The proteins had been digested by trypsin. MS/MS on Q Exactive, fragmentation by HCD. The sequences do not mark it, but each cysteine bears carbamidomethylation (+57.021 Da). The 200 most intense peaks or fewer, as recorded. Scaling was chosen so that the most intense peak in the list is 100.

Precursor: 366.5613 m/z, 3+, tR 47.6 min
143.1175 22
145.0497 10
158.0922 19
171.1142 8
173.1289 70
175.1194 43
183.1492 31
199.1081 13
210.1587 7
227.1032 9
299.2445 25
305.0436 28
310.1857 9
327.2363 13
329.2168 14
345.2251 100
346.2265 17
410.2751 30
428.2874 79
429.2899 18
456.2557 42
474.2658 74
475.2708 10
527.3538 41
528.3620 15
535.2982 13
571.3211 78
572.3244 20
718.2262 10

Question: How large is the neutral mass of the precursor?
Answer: With 1.00728 as the proton mass, (m/z − 1.00728) × 3 = 1096.662 Da.

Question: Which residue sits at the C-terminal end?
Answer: The residue is arginine (R).

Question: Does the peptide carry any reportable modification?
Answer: None to report.

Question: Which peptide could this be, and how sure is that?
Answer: {"SLKVVPEGIR": "secure"}

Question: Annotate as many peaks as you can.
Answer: 175.1194 = y1; 345.2251 = y3; 474.2658 = y4; 571.3211 = y5; 329.2168 = b3; 428.2874 = b4; 527.3538 = b5; 158.0922 = y1-NH3; 456.2557 = y4-H2O; 410.2751 = b4-H2O; 173.1289 = a2; 143.1175 = internal GI-CO; 171.1142 = internal GI; 199.1081 = internal PE-CO; 227.1032 = internal PE; 346.2265 = y3 13C; 429.2899 = b4 13C; 475.2708 = y4 13C; 528.3620 = b5 13C; 572.3244 = y5 13C

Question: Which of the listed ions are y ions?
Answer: y1, y3, y4 and y5.

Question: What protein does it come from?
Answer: Complement C3 (C3, P01024, Homo sapiens), residues 928 to 937.

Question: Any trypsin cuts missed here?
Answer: 1 missed, following K3.

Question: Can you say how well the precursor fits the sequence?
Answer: The error is +1.5 ppm relative to the theoretical m/z of 366.5608.